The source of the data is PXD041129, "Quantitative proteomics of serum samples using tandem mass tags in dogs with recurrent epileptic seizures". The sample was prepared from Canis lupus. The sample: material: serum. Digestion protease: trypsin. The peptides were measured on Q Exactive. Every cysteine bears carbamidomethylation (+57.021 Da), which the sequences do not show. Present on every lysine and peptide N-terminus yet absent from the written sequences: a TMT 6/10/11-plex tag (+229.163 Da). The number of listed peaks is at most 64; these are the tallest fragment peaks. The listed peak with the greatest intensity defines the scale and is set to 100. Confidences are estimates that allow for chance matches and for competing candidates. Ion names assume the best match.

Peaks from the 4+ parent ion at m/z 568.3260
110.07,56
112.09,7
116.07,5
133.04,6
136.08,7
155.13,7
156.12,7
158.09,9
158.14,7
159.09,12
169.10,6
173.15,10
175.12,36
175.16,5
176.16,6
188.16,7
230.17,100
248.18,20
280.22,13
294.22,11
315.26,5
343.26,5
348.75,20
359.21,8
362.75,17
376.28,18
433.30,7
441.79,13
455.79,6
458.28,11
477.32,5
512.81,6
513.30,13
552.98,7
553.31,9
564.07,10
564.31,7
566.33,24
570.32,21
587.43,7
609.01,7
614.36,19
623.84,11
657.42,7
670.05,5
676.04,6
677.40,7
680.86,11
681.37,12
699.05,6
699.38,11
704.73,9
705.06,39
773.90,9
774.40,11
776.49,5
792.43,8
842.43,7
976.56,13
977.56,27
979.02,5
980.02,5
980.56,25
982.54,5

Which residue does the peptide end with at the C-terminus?
Arginine [R].

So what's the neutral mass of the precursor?
Multiplying (m/z − 1.00728) by 4 gives a neutral mass of 2269.275 Da.

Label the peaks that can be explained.
y1	175.12
y6	614.36
y8^2	566.33
y9^2	623.84
y10^2	680.86
y11^2	773.90
y12^2	842.43
b1	587.43
b1^2	294.22
b2^2	362.75
b3^2	455.79
b4^2	512.81
b5^2	570.32
b7^3	552.98
b9^3	609.01
y1-NH3	158.09
prec-NH3^4	564.07
Imm-H	110.07
Imm-R-NH3	112.09
Imm-C(cam)	133.04
Imm-W	159.09
intact tag	230.17
b7^3 M+1	553.31
y10^2 M+1	681.37
y11^2 M+1	774.40

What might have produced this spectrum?
1) KHWNDCKPALSAR - 99%

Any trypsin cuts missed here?
Yes; the enzyme missed 1, after K1.

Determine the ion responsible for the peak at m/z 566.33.
You are looking at y8^2 at m/z 566.33, which corresponds to the last 8 residues (CKPALSAR), charge 2+.

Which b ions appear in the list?
b1, b2, b3, b4, b5, b7 and b9.